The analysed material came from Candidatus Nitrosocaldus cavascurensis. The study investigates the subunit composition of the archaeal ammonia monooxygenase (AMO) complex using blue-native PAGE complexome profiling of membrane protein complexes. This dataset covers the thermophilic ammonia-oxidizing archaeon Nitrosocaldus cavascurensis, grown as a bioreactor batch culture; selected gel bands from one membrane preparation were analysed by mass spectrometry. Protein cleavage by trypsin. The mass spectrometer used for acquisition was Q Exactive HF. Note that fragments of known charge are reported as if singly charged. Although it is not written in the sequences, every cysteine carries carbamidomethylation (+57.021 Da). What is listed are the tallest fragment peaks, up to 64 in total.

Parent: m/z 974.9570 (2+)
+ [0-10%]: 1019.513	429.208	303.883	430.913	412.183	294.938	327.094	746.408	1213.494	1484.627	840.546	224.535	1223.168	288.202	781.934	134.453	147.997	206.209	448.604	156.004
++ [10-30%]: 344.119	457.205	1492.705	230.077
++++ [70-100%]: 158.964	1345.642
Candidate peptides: {"DNNLFPNDCISIEELR": "good, 90%"}
Elemental formula: C82H129N23O30S
Theoretical neutral mass: 1947.8996 Da
Backbone bonds with an ion: 7 of 15
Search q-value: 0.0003
Source protein: ABC-type phosphate transport system, periplasmic component (sphX, A0A2K5ATA2)
Observed mass: 1947.899 Da
Order taken from the database: D1-N2, P6-D8, C9-I10, S11-E14, L15-R16
Assigned peaks:
ion	m/z
b2+	230.077
y2+	288.202
b3-NH3+	327.094
b3+	344.119
a4+	429.208
b4+	457.205
y6+	746.408
y8+	1019.513
y11+	1345.642
y12+	1492.705